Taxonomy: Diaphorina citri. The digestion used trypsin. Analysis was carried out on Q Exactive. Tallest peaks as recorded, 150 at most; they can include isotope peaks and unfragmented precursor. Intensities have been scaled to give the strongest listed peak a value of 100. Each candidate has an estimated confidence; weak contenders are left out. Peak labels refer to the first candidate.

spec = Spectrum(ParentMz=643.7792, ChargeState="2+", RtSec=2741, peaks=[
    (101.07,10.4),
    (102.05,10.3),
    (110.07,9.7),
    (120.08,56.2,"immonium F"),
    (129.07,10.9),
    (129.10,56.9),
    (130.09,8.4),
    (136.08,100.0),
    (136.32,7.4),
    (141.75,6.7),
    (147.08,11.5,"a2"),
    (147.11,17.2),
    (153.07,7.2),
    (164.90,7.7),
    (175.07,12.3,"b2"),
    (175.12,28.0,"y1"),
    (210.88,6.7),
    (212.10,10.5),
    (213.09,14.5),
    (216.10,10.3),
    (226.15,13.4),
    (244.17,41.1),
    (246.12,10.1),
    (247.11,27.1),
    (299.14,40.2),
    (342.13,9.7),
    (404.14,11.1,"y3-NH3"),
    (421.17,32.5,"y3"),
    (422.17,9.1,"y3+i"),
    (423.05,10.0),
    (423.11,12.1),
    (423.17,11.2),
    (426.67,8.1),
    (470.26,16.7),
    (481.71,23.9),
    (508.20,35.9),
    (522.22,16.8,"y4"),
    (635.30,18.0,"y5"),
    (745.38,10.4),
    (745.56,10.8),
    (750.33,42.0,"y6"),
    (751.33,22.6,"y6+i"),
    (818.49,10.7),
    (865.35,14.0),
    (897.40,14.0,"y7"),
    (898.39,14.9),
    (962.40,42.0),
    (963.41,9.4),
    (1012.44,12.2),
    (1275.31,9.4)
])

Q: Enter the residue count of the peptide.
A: Length: 11 residues.

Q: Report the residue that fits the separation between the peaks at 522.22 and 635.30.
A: The gap equals 113.08 and corresponds to leucine or isoleucine (L/I), which has a residue mass of 113.08.

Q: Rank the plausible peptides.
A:
  SSTNFDLTPC(+45.99)R | confident